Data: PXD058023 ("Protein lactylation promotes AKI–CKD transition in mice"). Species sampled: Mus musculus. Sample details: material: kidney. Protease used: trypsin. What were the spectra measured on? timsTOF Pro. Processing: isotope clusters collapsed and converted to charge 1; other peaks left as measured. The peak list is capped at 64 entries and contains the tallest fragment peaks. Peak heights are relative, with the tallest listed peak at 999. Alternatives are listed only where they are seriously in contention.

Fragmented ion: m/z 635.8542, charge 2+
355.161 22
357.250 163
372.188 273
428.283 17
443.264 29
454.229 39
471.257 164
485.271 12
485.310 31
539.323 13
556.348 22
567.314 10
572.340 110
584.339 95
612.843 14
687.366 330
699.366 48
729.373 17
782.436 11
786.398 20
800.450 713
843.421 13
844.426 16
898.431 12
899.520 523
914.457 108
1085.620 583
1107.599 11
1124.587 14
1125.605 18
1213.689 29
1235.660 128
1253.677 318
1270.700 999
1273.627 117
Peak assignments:
b3-17 355.161
y3 357.250
b3 372.188
y4 428.283
a4 443.264
b4-17 454.229
b4 471.257
y5 485.310
a5 556.348
b5-17 567.314
y6 572.340
b5 584.339
y7 687.366
b6 699.366
y8-18 782.436
b7 786.398
y8 800.450
b8 843.421
y9 899.520
b9 914.457
y10 1085.620
b11 1124.587
y11 1213.689
p 1270.700
Peptide call: GQK(cm)VLDSGAPIK (0.75); anything else (0.25)
Measured neutral mass: 1269.694 Da